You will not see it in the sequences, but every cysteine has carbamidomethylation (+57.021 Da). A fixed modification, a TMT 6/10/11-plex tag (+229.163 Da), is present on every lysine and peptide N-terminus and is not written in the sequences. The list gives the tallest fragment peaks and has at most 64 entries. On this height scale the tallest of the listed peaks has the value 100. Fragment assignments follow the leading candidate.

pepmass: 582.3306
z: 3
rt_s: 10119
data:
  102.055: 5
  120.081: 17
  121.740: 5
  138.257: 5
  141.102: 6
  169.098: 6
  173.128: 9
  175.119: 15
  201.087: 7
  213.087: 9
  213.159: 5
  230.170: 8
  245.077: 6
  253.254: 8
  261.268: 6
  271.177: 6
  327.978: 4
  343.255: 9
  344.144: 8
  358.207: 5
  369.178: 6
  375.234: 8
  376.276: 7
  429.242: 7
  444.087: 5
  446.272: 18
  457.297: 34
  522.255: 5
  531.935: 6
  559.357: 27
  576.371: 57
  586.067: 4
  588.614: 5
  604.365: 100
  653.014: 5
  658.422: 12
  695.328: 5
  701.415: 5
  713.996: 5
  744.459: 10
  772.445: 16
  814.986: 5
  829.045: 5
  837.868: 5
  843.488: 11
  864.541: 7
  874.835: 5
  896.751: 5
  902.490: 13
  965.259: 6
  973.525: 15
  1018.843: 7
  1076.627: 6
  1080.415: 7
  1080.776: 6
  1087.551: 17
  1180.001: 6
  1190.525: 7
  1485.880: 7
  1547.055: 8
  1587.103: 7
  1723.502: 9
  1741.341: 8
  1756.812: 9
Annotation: 102.055 is immonium E; 120.081 is immonium F; 141.102 is int PA-CO; 169.098 is int PA; 175.119 is y1; 201.087 is int AE; 213.159 is int VI; 230.170 is tag ion; 245.077 is int ED; 271.177 is y2-NH3; 343.255 is b1; 344.144 is int EDV; 358.207 is y3-NH3; 369.178 is int PAAE; 375.234 is y3; 429.242 is y4-NH3; 446.272 is y4; 457.297 is b3; 559.357 is y5; 576.371 is a4; 604.365 is b4; 658.422 is y6; 701.415 is b5; 744.459 is a6; 772.445 is b6; 843.488 is b7; 902.490 is y8; 973.525 is y9; 1087.551 is b9
Candidates:
1) LGGFPAAEDVIASIR [99%]
Modified residues: only the fixed ones | Precursor error: -1.3 ppm | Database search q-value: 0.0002 | Taxon: Mytilus galloprovincialis | Observed mass: 1743.970 Da | Order taken from the database: E8-D9, S13-I14

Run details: Taxon: Mytilus galloprovincialis. Conditions of this sample: material: oocytes; multiplexed conditions: seawater control, DMSO 1.5 M, ethylene glycol 1.5 M, each cryoprotectant with flash freezing or monitored slow freezing; fraction: 6. The proteins were cleaved with trypsin. Run on LTQ Orbitrap Elite.